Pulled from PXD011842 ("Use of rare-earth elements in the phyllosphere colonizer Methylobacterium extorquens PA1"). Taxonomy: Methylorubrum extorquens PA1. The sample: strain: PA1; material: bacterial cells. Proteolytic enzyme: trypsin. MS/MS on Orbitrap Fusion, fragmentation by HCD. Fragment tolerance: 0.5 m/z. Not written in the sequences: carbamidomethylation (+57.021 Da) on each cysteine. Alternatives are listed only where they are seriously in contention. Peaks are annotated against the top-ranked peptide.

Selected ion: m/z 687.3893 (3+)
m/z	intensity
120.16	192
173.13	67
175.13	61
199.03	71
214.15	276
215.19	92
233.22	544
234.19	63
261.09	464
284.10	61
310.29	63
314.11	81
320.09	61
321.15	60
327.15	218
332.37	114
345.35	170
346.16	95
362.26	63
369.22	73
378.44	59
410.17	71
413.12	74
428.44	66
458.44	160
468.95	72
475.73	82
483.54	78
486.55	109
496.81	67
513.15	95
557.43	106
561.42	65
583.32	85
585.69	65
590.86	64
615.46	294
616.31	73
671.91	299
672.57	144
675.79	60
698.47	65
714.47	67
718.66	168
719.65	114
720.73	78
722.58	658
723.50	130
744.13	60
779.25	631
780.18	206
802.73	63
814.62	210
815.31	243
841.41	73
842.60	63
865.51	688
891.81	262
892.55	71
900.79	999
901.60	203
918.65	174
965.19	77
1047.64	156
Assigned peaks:
ion	m/z
y1	175.13
y3	345.35
y5	557.43
y7	814.62
y8^2+	458.44
y12^2+	671.91
y13^2+	722.58
y14^2+	779.25
y17^2+	900.79
b2	261.09
b3	332.37
b7	718.66
b9	918.65
y17-H2O^2+	891.81
y18-H2O^2+	965.19
a2	233.22
imm(F)	120.16
Proposed peptide: LFATALTLSQVTTRPDAVR (very high, 99%)
Elemental formula: C91H154N26O28
Matched intensity: 50%
Cleavages seen: 11 of 18
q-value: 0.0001
Neutral mass: 2059.146 Da